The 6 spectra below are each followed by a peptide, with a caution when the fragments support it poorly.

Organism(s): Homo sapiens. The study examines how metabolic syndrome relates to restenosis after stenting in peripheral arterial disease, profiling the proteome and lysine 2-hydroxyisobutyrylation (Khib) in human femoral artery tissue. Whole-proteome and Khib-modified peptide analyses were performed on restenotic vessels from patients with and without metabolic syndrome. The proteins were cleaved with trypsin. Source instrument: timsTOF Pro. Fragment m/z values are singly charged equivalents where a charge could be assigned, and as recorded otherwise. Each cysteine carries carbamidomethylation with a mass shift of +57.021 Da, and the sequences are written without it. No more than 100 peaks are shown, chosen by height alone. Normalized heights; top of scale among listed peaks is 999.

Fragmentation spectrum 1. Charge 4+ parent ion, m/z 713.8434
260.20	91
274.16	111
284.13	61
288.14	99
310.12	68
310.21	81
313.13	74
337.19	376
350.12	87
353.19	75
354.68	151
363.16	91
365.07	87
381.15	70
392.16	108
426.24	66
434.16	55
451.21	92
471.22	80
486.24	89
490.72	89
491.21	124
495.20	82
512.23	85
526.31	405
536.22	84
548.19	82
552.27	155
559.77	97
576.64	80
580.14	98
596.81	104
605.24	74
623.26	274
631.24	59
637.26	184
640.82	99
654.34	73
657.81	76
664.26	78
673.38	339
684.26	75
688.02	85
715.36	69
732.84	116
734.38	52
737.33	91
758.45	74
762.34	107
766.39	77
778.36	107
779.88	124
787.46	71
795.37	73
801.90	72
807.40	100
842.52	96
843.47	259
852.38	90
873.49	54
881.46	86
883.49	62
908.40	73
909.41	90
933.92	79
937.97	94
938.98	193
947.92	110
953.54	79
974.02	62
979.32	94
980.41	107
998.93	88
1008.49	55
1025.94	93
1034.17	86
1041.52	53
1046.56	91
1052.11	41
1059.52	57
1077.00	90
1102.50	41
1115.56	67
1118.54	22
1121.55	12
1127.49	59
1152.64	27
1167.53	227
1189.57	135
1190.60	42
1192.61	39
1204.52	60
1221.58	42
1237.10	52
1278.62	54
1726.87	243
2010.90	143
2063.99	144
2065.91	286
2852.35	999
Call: GAHN(deam)GQGLGN(deam)AFLSHISACDGIFHLTR
Confidence: 80%
Other possibilities: GAHNGQ(deam)GLGN(deam)AFLSHISACDGIFHLTR (confidence 5%)
Localization is not certain.
From protein: Obg-like ATPase 1 (OLA1, Q9NTK5)
Position in protein: 99-125
Peaks accounted for (first sequence): 337.19 -> y5^2, 381.15 -> b4, 526.31 -> y4, 559.77 -> y9^2, 605.24 -> b7-H2O, 623.26 -> b7, 673.38 -> y5, 779.88 -> b16-H2O^2, 807.40 -> y14^2, 843.47 -> y7, 908.40 -> b10, 947.92 -> b19^2, 1115.56 -> y20^2, 1118.54 -> y9, 1189.57 -> y10, 1221.58 -> b13-H2O, 1726.87 -> y15, 2852.35 -> precursor

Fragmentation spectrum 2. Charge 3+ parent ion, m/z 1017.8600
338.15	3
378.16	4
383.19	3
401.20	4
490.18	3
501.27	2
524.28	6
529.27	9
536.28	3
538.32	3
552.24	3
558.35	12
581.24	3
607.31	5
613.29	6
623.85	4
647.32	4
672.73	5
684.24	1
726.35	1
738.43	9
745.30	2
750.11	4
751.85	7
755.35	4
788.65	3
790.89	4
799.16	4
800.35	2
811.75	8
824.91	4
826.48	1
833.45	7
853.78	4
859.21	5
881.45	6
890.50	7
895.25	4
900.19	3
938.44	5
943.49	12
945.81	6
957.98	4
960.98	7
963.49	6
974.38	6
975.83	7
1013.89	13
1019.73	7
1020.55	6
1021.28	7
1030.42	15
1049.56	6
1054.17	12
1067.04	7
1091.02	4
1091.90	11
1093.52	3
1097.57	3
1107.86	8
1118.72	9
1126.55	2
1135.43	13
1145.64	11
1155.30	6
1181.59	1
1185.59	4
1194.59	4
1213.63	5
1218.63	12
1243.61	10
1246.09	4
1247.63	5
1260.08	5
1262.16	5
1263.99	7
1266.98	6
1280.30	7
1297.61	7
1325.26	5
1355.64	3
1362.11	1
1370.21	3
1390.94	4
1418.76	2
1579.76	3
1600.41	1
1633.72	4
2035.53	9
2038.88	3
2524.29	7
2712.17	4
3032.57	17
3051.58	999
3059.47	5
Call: ELASQPDVDGFLVGGASLKPEFVDIINAK + a sodium ion in place of a proton (+21.982 Da) (site open)
Confidence: 40%
Peaks accounted for: 383.19 -> b4-H2O, 401.20 -> b4, 501.27 -> a5, 529.27 -> b5, 558.35 -> y5, 890.50 -> y17^2, 1020.55 -> y19^2, 1067.04 -> b21^2, 1097.57 -> y21-H2O^2, 1181.59 -> b23-NH3^2, 1213.63 -> y23^2, 1247.63 -> b24^2, 1262.16 -> y24^2, 3051.58 -> precursor

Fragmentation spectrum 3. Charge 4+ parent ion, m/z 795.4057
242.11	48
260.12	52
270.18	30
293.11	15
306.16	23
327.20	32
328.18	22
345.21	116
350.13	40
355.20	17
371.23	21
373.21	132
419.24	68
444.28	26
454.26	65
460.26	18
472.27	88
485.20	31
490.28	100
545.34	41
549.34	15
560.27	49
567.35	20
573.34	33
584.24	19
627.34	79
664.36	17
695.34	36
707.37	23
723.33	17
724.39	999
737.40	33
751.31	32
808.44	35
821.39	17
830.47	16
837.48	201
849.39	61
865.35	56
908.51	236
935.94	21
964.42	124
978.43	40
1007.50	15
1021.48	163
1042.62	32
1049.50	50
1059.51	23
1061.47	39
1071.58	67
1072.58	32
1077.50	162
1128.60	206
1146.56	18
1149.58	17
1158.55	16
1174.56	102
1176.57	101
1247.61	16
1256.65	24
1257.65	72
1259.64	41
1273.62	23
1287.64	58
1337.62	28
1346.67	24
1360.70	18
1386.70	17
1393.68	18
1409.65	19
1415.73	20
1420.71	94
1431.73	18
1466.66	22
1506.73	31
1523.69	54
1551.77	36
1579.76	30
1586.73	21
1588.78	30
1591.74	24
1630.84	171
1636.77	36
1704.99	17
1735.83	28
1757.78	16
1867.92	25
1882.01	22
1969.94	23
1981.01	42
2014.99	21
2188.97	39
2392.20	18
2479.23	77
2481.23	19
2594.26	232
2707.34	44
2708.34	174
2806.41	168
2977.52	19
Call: TTGIVLD(-h2o)SGDGVTHNVPIYEGYALPHAIMR
Confidence: 35%
Other possibilities: TTGIVLDSGD(-h2o)GVTHNVPIYEGYALPHAIMR (confidence 20%); TTGIVLDS(-h2o)GDGVTHNVPIYEGYALPHAIMR (confidence 15%); TTGIVLDSGDGVT(-h2o)HNVPIYEGYALPHAIMR (confidence 10%)
Localization is not certain.
Peaks accounted for (first sequence): 242.11 -> b3-H2O, 260.12 -> b3, 270.18 -> int GIV, 293.11 -> int YE, 306.16 -> y2, 345.21 -> a4, 350.13 -> int YEG, 355.20 -> b4-H2O, 373.21 -> b4, 419.24 -> y3, 444.28 -> a5, 454.26 -> b5-H2O, 472.27 -> b5, 490.28 -> y4, 560.27 -> int PIYEG, 567.35 -> b6-H2O, 627.34 -> y5, 664.36 -> b7-H2O, 707.37 -> y6-NH3, 724.39 -> y6, 837.48 -> y7, 908.51 -> y8, 1071.58 -> y9, 1072.58 -> y9+i, 1128.60 -> y10, 1257.65 -> y11, 1420.71 -> y12, 1630.84 -> y14, 1981.01 -> y17, 2392.20 -> y22-H2O, 2479.23 -> y23-H2O, 2594.26 -> y24, 2707.34 -> y25, 2806.41 -> y26

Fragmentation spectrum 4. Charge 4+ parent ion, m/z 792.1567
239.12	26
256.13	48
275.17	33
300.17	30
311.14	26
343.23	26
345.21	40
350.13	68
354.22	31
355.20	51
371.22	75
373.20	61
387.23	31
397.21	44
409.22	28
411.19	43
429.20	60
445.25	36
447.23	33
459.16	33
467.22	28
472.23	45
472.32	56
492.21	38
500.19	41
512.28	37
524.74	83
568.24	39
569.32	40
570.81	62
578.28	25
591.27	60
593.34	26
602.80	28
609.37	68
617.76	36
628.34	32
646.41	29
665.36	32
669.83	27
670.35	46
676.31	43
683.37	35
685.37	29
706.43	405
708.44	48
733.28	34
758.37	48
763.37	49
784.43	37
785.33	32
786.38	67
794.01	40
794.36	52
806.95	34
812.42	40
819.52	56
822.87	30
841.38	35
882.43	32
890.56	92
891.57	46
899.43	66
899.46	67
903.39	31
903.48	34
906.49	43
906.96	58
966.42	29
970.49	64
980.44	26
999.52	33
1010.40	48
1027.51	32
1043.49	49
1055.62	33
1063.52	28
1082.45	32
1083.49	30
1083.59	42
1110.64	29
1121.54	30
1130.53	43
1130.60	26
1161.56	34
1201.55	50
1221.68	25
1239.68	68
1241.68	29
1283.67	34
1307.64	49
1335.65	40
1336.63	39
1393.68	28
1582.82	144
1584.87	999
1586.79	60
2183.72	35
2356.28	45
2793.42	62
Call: TTGIVMDSGD(-h2o)GVTHTVPIYEGYALPHAILR
Confidence: 10%
Other possibilities: TTGIVMD(-h2o)SGDGVTHTVPIYEGYALPHAILR (confidence 10%); TTGIVMDS(-h2o)GDGVTHTVPIYEGYALPHAILR (confidence 10%)
Localization is not certain.
Peaks accounted for (first sequence): 345.21 -> y6-NH3^2, 355.20 -> b4-H2O, 373.20 -> b4, 472.32 -> y4, 706.43 -> y6, 806.95 -> y14^2, 819.52 -> y7, 882.43 -> b18^2, 890.56 -> y8, 891.57 -> y8+i, 1110.64 -> y10, 1221.68 -> y11-H2O, 1239.68 -> y11, 2793.42 -> y26

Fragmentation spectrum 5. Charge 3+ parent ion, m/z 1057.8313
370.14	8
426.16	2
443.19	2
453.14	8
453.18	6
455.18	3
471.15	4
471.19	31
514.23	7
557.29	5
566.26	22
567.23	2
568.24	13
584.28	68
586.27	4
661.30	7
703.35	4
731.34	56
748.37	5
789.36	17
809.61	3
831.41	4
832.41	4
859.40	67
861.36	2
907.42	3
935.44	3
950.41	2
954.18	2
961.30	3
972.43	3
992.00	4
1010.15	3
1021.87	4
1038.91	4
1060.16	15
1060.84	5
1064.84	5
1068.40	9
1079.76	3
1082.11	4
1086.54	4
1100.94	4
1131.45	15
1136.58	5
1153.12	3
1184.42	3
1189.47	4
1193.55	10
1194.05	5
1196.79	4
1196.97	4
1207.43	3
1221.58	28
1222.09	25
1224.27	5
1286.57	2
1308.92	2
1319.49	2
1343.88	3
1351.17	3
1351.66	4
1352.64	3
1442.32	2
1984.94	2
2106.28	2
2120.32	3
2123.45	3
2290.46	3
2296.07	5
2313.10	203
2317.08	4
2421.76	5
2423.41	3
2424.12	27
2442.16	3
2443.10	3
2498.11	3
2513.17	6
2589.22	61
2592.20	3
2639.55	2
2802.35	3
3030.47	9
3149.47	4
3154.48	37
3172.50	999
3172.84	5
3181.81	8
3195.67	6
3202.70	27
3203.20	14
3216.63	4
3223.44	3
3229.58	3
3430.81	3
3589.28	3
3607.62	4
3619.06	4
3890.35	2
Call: SEALGVGDVKLPCEMDAQGPKQ(deam)MNIPGGDR isolated at M+1
Confidence: 15%
Other possibilities: SEALGVGDVKLPCEMDAQ(deam)GPKQMNIPGGDR isolated at M+1 (confidence 15%); SEALGVGDVKLPCEMDAQGPKQMNIPGGDR isolated at M+2 (confidence 10%)
Either deamidation, or the instrument picked a heavier isotope.
Peaks accounted for (first sequence): 557.29 -> b6, 859.40 -> y8, 1221.58 -> y22^2, 2424.12 -> y22-H2O, 2442.16 -> y22, 2443.10 -> b23

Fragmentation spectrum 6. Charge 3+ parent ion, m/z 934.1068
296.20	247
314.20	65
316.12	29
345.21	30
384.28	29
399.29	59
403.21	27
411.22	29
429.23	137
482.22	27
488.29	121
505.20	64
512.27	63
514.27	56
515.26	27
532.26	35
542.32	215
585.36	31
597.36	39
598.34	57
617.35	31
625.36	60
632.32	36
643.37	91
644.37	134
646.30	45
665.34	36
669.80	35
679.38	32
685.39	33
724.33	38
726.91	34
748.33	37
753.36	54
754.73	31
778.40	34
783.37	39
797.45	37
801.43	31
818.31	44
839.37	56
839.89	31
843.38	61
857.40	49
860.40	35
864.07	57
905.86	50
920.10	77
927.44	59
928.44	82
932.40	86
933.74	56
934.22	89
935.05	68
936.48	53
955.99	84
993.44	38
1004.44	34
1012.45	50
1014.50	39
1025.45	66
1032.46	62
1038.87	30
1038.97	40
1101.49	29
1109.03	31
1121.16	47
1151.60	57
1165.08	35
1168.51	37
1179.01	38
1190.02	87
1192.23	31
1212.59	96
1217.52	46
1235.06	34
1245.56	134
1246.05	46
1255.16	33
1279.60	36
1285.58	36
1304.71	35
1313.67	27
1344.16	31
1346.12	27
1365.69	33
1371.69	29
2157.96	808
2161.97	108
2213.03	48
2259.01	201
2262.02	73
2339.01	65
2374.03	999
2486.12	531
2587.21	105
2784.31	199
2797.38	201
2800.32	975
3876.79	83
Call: LTVIDTPGFGDHINN(deam)ENCWQPIMK
Confidence: 25%
Other possibilities: LTVIDTPGFGDHIN(deam)NENCWQPIMK (confidence 25%); LTVIDTPGFGDHINNEN(deam)CWQPIMK (confidence 20%)
Localization is not certain.
Peaks accounted for (first sequence): 296.20 -> b3-H2O, 314.20 -> b3, 488.29 -> y4, 542.32 -> b5, 625.36 -> b6-H2O, 643.37 -> b6, 797.45 -> b8, 928.44 -> precursor-NH3^3, 993.44 -> y16-H2O^2, 1179.01 -> y20-NH3^2, 1235.06 -> y21-H2O^2, 2157.96 -> y18, 2259.01 -> y19, 2374.03 -> y20, 2800.32 -> precursor